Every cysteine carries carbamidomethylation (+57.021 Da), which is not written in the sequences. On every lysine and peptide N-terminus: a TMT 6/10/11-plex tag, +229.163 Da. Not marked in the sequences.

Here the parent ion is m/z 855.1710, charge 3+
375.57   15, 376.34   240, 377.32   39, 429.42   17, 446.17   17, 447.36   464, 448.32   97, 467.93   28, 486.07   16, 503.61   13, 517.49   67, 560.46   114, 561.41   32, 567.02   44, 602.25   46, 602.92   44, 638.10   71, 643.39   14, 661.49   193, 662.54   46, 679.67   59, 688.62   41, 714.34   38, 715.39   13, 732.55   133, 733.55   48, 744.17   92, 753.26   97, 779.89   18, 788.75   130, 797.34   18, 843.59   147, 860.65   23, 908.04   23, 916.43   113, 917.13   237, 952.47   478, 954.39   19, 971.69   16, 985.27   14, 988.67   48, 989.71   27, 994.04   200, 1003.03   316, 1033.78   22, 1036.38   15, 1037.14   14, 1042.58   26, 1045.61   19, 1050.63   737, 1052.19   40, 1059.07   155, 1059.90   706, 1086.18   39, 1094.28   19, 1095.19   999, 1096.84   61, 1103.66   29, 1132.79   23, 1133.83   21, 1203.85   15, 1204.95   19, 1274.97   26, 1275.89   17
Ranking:
  HLLLNNVVAATEAQQATLAK (prob. 99%)
Molecular formula: C108[13C]8H197N29[15N]2O33; Precursor mass error: +0.5 ppm; Backbone bonds with an ion: 13 of 19; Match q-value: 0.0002; Source protein: Narbonolide/10-deoxymethynolide synthase PikA1 (PAPYR_8948, A0ABQ8U9J5); Protein's organism: Paratrimastix pyriformis; Precursor neutral mass: 2562.491 Da
Annotated peaks: y1 +K (376.34), y2 +A (447.36), y3 +L (560.46), y4 +T (661.49), y5 +A (732.55), y6 +Q (860.65), y7 +Q (988.67), b6++ (467.93), b7 +V (1033.78), b7++ (517.49), b8 +V (1132.79), b8++ (567.02), b9 +A (1203.85), b10 +A (1274.97), b10++ (638.10), b12++ +TE (753.26), b13++ +A (788.75), b15++ +QQ (916.43), b16++ +A (952.47), b17++ +T (1003.03), b18++ +L (1059.07), b11-H2O++ (679.67), b12-H2O++ (744.17), y6-NH3 or b14-H2O++ (843.59), b17-H2O++ or b17-NH3++ (994.04), y1 M+1 (377.32), y2 M+1 (448.32), y3 M+1 (561.41), y4 M+1 (662.54), y5 M+1 (733.55), y7 M+1 (989.71), b8 M+1 (1133.83), b10 M+1 (1275.89)

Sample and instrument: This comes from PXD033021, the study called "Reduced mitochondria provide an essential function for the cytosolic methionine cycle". Origin (species): Paratrimastix pyriformis. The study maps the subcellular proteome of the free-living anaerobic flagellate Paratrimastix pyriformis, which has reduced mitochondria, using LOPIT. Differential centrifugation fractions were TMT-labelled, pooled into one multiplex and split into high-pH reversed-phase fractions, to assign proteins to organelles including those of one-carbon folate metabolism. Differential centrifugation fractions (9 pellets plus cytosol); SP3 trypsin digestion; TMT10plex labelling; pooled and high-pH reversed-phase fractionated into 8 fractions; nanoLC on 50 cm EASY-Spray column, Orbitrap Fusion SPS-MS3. Sample details: material: cells; tmt channels: differential centrifugation subcellular fractions (LOPIT). Protein cleavage by trypsin. Instrument and fragmentation method: Orbitrap Fusion, CID. Fragment masses are of low resolution, good to about 0.5 m/z.